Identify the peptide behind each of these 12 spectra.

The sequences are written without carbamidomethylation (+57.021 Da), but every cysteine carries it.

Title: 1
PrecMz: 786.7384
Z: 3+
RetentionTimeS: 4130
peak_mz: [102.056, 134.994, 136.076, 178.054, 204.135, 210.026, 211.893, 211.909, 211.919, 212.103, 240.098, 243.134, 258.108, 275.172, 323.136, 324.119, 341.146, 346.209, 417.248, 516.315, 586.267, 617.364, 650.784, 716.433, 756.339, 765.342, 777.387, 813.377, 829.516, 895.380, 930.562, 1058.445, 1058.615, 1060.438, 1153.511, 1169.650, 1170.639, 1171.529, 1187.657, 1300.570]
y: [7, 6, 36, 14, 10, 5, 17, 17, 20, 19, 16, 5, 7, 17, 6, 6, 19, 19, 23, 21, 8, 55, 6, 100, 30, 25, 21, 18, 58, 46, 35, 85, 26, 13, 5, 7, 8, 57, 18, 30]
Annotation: 204.135: y2 +GK, 275.172: y3 +A, 346.209: y4 +A, 417.248: y5 +A, 516.315: y6 +V, 617.364: y7 +T, 716.433: y8 +V, 829.516: y9 +L, 930.562: y10 +T, 1058.615: y11 +Q, 1187.657: y12 +E, 895.380: b10, 1058.445: b11 +Y, 1171.529: b12 +I, 1300.570: b13 +E, 1169.650: y12-H2O, 1170.639: y12-NH3, 1153.511: b12-H2O, 240.098: internal EQ-H2O, 243.134: internal IE, 258.108: internal EQ, 102.056: imm. E, 136.076: imm. Y
Possible identities:
* VPAPAGGDDDYIEQTLVTVAAAGK: 0.98
PTMs: none
Precursor mass error: +7.8 ppm
Observed mass: 2357.193 Da
Residues the ladder does not order: V1-D10, G23-K24

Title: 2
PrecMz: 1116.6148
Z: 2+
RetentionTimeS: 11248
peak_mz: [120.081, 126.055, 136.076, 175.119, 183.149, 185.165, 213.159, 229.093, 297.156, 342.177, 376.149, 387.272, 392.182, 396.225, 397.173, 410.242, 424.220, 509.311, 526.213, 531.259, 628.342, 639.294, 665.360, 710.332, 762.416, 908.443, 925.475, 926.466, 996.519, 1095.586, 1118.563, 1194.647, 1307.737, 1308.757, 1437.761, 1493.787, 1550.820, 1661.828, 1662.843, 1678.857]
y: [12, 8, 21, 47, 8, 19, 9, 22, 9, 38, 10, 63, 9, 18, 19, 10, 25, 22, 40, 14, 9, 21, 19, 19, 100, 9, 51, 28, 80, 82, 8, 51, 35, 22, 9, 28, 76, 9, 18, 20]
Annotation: 175.119: y1 +R, 387.272: y3 +LV, 665.360: y5 +YD, 762.416: y6 +P, 996.519: y8 +AY, 1095.586: y9 +V, 1194.647: y10 +V, 1493.787: y13 +GEL, 1550.820: y14 +G, 1678.857: y15 +Q, 213.159: b2 +VL, 925.475: b10, 1307.737: b14, 424.220: b5-NH3, 908.443: b10-NH3, 185.165: a2, 229.093: internal GGN, 342.177: internal LGGN, 376.149: internal PYD, 392.182: internal YDL, 136.076: imm. Y
Possible identities:
* VLGGNLQGGELVVAYPYDLVR: 0.99
PTMs: none
Precursor mass error: +9.0 ppm
Observed mass: 2231.215 Da
Residues the ladder does not order: V1-L2, G3-L6, G9-E10, Y17-D18, L19-V20

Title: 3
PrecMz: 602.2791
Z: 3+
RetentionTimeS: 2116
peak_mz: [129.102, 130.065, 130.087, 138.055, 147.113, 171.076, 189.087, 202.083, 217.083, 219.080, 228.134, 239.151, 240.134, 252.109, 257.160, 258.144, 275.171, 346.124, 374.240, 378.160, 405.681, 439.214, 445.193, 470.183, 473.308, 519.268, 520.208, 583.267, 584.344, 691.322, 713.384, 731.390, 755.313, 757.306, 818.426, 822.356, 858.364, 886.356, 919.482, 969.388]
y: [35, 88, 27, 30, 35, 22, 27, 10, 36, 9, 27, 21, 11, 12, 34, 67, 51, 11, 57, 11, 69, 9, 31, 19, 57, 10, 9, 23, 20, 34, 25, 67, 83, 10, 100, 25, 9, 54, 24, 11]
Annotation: 147.113: y1 +K, 275.171: y2 +Q, 374.240: y3 +V, 473.308: y4 +V, 731.390: y6 +EE, 818.426: y7 +S, 919.482: y8 +T, 219.080: b2 +AM(ox), 470.183: b4 +NH, 583.267: b5 +L, 755.313: b7 +GD, 378.160: b7^2, 886.356: b8 +M, 129.102: y1-H2O, 130.087: y1-NH3, 257.160: y2-H2O, 258.144: y2-NH3, 584.344: y5-H2O, 713.384: y6-H2O, 519.268: b5-CH4SO, 822.356: b8-CH4SO, 969.388: b9-H2O, 858.364: a8, 171.076: internal TS-H2O, 189.087: internal TS, 217.083: internal SE, 228.134: internal VQ, 252.109: internal NH, 346.124: internal SEE, 445.193: internal SEEV
Possible identities:
* AM(ox)NHLGDMTSEEVVQK: 0.99
PTMs: oxidation on M2
Precursor mass error: +1.3 ppm
Observed mass: 1803.815 Da
Residues the ladder does not order: A1-M2, N3-H4, G6-D7

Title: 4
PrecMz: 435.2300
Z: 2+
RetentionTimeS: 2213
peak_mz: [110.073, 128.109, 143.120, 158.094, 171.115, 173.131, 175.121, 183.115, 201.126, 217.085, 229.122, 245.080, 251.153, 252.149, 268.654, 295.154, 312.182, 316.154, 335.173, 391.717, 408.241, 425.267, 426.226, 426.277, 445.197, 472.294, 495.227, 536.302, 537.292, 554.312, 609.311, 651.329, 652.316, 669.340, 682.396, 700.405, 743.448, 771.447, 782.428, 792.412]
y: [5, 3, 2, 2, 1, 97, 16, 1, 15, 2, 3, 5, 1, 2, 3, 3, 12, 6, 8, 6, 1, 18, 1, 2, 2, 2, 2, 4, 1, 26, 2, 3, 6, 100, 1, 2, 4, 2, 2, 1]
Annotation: 175.121: y1 +R, 312.182: y2 +H, 425.267: y3 +L, 554.312: y4 +E, 669.340: y5 +D, 335.173: y5^2, 782.428: y6 +L, 391.717: y6^2, 201.126: b2 +SL, 316.154: b3 +D, 445.197: b4 +E, 158.094: y1-NH3, 295.154: y2-NH3, 408.241: y3-NH3, 536.302: y4-H2O, 268.654: y4-H2O^2, 651.329: y5-H2O, 652.316: y5-NH3, 183.115: b2-H2O, 173.131: a2, 426.226: parent-H2O^2, 217.085: internal DE-CO, 229.122: internal LD, 245.080: internal DE, 251.153: internal LH, 495.227: internal DELH, 110.073: imm. H
Possible identities:
* SLDELHR: 0.99
PTMs: none
Precursor mass error: +5.9 ppm
Observed mass: 868.445 Da
Residues the ladder does not order: none

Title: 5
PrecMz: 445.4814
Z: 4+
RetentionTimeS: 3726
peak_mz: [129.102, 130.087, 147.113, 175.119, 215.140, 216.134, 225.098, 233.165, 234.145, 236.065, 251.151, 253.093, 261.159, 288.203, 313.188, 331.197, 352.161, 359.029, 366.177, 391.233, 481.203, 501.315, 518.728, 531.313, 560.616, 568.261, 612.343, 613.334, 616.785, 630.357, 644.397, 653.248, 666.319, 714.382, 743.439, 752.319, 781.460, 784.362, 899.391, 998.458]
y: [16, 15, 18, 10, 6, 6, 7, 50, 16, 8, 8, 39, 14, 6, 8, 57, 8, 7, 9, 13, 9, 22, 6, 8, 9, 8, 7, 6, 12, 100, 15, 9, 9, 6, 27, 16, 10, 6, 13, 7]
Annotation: 147.113: y1 +K, 234.145: y2 +S, 331.197: y3 +P, 531.313: y5 +TV, 644.397: y6 +L, 781.460: y7 +H, 391.233: y7^2, 261.159: y7^3, 714.382: y13^2, 560.616: y15^3 +DH, 352.161: b3 +VDH, 752.319: b7, 998.458: b9 +VF, 568.261: b10^2 +H, 129.102: y1-H2O, 130.087: y1-NH3, 216.134: y2-H2O, 313.188: y3-H2O, 666.319: b12-H2O^2, 366.177: internal DHL, 481.203: internal DHLD
Possible identities:
* VDHLDGDVFHLTVPSK: 0.99
PTMs: none
Precursor mass error: -1.9 ppm
Observed mass: 1777.896 Da
Residues the ladder does not order: D2-H3, L4-D7, V8-F9, T12-V13

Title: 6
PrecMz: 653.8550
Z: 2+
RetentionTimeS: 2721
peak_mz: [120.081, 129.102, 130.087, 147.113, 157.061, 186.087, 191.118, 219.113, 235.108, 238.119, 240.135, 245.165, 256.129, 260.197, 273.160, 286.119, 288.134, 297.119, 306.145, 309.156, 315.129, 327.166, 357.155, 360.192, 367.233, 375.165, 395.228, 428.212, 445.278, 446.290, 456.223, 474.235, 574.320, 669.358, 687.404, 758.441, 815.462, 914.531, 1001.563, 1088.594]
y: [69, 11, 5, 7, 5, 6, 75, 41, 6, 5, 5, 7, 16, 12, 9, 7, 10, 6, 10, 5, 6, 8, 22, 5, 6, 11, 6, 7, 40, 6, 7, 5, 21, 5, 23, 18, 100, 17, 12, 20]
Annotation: 147.113: y1 +K, 260.197: y2 +L, 445.278: y4 +GQ, 574.320: y5 +E, 687.404: y6 +L, 758.441: y7 +A, 815.462: y8 +G, 914.531: y9 +V, 1001.563: y10 +S, 1088.594: y11 +S, 219.113: b2 +AF, 306.145: b3 +S, 129.102: y1-H2O, 130.087: y1-NH3, 288.134: b3-H2O, 375.165: b4-H2O, 474.235: b5-H2O, 191.118: a2, 186.087: internal GQ, 235.108: internal FS, 297.119: internal EGQ-H2O, 315.129: internal EGQ, 428.212: internal LEGQ, 120.081: imm. F
Possible identities:
* AFSSVGALEGQLK: 0.99
PTMs: none
Precursor mass error: +2.0 ppm
Observed mass: 1305.695 Da
Residues the ladder does not order: A1-F2, G10-Q11

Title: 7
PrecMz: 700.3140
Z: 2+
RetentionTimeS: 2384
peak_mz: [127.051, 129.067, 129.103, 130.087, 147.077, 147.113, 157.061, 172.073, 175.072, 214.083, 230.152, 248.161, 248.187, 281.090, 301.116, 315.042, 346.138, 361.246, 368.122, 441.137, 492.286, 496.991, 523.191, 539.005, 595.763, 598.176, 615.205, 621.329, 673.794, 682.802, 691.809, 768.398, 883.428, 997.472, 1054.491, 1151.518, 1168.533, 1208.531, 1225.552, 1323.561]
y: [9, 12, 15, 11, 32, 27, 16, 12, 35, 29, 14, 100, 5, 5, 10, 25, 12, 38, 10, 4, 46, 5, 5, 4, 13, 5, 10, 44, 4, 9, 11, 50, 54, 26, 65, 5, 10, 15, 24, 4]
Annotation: 147.113: y1 +K, 248.161: y2 +T, 361.246: y3 +I, 492.286: y4 +M, 621.329: y5 +E, 768.398: y6 +F, 883.428: y7 +D, 997.472: y8 +N, 1054.491: y9 +G, 1168.533: y10 +N, 1225.552: y11 +G, 175.072: b2 +SS, 346.138: b4 +GN, 129.103: y1-H2O, 130.087: y1-NH3, 230.152: y2-H2O, 1151.518: y10-NH3, 1208.531: y11-NH3, 157.061: b2-H2O, 214.083: b3-H2O, 615.205: b7-NH3, 147.077: a2, 172.073: internal GN, 523.191: internal DFEM
Possible identities:
* SSGNGNDFEMITK: 0.99
PTMs: none
Precursor mass error: +3.5 ppm
Observed mass: 1398.613 Da
Residues the ladder does not order: none

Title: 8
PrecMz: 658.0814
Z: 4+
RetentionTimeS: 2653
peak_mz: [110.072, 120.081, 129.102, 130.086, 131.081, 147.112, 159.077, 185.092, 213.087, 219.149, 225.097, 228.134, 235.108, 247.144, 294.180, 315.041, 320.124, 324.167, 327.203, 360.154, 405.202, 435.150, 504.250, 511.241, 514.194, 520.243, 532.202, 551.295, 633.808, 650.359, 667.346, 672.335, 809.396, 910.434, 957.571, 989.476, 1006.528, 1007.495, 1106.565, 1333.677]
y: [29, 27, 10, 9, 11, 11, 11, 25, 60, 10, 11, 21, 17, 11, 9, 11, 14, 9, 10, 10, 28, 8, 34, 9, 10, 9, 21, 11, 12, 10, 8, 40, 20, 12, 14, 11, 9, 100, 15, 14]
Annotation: 147.112: y1 +K, 294.180: y2 +F, 672.335: y6, 809.396: y7 +H, 405.202: y7^2, 910.434: y8 +T, 1007.495: y9 +P, 504.250: y9^2, 1106.565: y10 +V, 1333.677: y13 +GAV, 667.346: y13^2, 159.077: b2 +AS, 129.102: y1-H2O, 130.086: y1-NH3, 989.476: y9-H2O, 131.081: a2, 228.134: a3, 185.092: internal SP, 213.087: internal PD, 225.097: internal SH, 235.108: internal FS, 320.124: internal DFG, 324.167: internal VSH, 327.203: internal VGAV, 360.154: internal PDF, 435.150: internal DFGD, 532.202: internal PDFGD, 110.072: imm. H, 120.081: imm. F
Possible identities:
* ASPDFGDIAVSHVGAVVPTHGFSSFK: 0.90
PTMs: none
Precursor mass error: -0.3 ppm
Observed mass: 2628.296 Da
Residues the ladder does not order: A1-S2, P3-V13, G14-V16, G21-S24

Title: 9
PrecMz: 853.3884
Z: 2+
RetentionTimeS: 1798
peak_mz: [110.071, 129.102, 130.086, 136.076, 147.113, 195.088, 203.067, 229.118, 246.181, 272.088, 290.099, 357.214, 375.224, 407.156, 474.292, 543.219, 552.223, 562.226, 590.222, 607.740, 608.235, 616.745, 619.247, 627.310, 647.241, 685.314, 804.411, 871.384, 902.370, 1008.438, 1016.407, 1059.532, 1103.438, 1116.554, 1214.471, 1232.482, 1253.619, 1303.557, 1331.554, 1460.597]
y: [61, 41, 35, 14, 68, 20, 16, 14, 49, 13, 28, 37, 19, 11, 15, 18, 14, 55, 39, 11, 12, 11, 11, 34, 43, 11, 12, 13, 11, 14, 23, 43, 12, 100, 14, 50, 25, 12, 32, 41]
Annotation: 147.113: y1 +K, 246.181: y2 +V, 375.224: y3 +E, 474.292: y4 +V, 804.411: y7 +NSE, 1059.532: y10 +PSA, 1116.554: y11 +G, 1253.619: y12 +H, 627.310: y12^2, 203.067: b2 +SD, 290.099: b3 +S, 590.222: b5 +YH, 647.241: b6 +G, 902.370: b9 +PSA, 1016.407: b10 +N, 1103.438: b11 +S, 552.223: b11^2, 1232.482: b12 +E, 616.745: b12^2, 1331.554: b13 +V, 1460.597: b14 +E, 129.102: y1-H2O, 130.086: y1-NH3, 357.214: y3-H2O, 272.088: b3-H2O, 543.219: b11-H2O^2, 1214.471: b12-H2O, 607.740: b12-H2O^2, 608.235: b12-NH3^2, 562.226: a5, 619.247: a6, 1303.557: a13, 195.088: internal HG, 229.118: internal EV, 110.071: imm. H, 136.076: imm. Y
Possible identities:
* SDSYHGPSANSEVEVK: 0.99
PTMs: none
Precursor mass error: +1.8 ppm
Observed mass: 1704.762 Da
Residues the ladder does not order: S1-D2, P7-A9

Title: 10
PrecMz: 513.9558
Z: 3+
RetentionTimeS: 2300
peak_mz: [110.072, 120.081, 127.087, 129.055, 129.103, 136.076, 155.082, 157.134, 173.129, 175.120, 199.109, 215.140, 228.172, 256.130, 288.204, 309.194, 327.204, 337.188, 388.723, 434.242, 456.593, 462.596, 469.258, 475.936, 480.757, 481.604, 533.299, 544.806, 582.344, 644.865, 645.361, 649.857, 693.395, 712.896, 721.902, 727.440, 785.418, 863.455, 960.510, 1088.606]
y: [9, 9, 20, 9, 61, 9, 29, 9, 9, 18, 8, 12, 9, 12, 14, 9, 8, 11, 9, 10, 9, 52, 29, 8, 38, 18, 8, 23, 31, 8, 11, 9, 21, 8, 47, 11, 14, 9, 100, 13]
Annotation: 175.120: y1 +R, 469.258: y3 +FF, 582.344: y4 +L, 863.455: y7 +SGH, 960.510: y8 +P, 480.757: y8^2, 1088.606: y9 +K, 544.806: y9^2, 644.865: y11^2 +TV, 693.395: y12^2 +P, 462.596: y12^3, 721.902: y13^2 +G, 481.604: y13^3, 155.082: b2 +PG, 712.896: y13-H2O^2, 434.242: b5-H2O, 127.087: a2, 199.109: internal PT, 228.172: internal VK, 256.130: internal GPT, 110.072: imm. H, 120.081: imm. F, 645.361: y11^2 M+1
Possible identities:
* PGPTVKPSGHLFFR: 0.99
PTMs: none
Precursor mass error: +6.3 ppm
Observed mass: 1538.846 Da
Residues the ladder does not order: T4-V5, S8-H10

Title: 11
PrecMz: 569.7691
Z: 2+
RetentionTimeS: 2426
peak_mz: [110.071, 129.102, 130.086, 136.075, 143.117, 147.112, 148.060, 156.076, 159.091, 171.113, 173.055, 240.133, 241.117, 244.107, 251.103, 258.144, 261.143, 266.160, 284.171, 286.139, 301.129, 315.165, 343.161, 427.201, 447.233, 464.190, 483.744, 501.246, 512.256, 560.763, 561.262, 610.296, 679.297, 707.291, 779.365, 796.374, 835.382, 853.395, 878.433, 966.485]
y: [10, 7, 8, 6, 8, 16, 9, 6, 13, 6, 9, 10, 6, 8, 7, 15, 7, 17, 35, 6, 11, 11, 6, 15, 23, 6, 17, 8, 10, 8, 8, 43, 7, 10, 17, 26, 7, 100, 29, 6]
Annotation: 147.112: y1 +K, 284.171: y2 +H, 447.233: y3 +Y, 610.296: y4 +Y, 796.374: y5 +W, 853.395: y6 +G, 427.201: y6^2, 966.485: y7 +L, 483.744: y7^2, 512.256: y8^2 +G, 173.055: b2 +N(deam)G, 286.139: b3 +L, 343.161: b4 +G, 129.102: y1-H2O, 130.086: y1-NH3, 266.160: y2-H2O, 258.144: a3, 315.165: a4, 560.763: parent-H2O^2, 143.117: internal GL-CO, 171.113: internal GL, 244.107: internal GW, 301.129: internal YH, 464.190: internal YYH, 110.071: imm. H, 136.075: imm. Y, 159.091: imm. W, 561.262: parent-H2O^2 M+1
Possible identities:
* N(deam)GLGWYYHK: 0.99
PTMs: deamidation on N1
Precursor mass error: -0.6 ppm
Observed mass: 1137.524 Da
Residues the ladder does not order: none

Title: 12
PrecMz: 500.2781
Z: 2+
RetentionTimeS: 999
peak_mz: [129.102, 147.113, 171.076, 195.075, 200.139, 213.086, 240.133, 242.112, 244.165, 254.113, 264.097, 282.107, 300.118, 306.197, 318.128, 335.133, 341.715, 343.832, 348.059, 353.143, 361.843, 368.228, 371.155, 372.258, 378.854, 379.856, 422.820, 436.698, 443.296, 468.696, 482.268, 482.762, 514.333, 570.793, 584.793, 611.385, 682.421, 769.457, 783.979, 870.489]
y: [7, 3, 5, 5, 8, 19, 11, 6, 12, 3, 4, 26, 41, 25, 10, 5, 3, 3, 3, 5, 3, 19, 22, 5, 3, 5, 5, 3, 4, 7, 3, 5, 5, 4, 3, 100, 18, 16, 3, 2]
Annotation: 147.113: y1 +K, 244.165: y2 +P, 372.258: y3 +K, 443.296: y4 +A, 514.333: y5 +A, 611.385: y6 +P, 306.197: y6^2, 682.421: y7 +A, 341.715: y7^2, 769.457: y8 +S, 318.128: b3 +(ac)-STS, 129.102: y1-H2O, 213.086: b2-H2O, 300.118: b3-H2O, 371.155: b4-H2O, 200.139: internal AK, 240.133: internal APA, 368.228: internal PAAK
Possible identities:
* (ac)-STSAPAAKPK: 0.99
PTMs: acetylation on the N-terminus
Precursor mass error: +2.0 ppm
Observed mass: 998.542 Da
Residues the ladder does not order: S1-T2

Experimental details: The biological source of the sample is Homo sapiens. Frag. method: HCD.